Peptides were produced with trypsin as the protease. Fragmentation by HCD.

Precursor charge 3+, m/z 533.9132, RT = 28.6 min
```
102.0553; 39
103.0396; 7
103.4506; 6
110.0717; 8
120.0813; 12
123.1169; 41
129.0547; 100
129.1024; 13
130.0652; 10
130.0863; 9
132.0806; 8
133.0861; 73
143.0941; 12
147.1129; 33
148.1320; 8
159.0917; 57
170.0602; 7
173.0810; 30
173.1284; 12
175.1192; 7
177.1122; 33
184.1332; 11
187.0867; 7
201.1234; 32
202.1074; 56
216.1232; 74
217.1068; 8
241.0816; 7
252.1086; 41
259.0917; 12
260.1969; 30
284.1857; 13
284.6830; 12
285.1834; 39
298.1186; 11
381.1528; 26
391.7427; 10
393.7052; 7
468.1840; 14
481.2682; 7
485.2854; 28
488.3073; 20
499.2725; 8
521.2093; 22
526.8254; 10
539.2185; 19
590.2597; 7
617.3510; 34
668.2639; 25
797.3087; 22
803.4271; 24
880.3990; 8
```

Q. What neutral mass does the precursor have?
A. It is 1598.718 Da, since (m/z − 1.00728) × 3 gives that value.

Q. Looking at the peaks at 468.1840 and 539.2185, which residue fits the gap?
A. They sit 71.0345 apart, and that matches alanine (A) (residue mass 71.0371).

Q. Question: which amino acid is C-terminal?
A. That is lysine (K).

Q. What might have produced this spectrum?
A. {"NHESAEEWEEVLK": "99%"}

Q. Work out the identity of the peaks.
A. 102.06 = immonium E, 110.07 = immonium H, 129.10 = y1-H2O, 130.09 = y1-NH3, 147.11 = y1, 159.09 = immonium W, 252.11 = b2, 260.20 = y2, 381.15 = b3, 393.71 = y6-NH3^2, 468.18 = b4, 488.31 = y4, 521.21 = b5-H2O, 539.22 = b5, 617.35 = y5, 668.26 = b6, 797.31 = b7, 803.43 = y6

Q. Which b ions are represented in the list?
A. b2, b3, b4, b5, b6 and b7.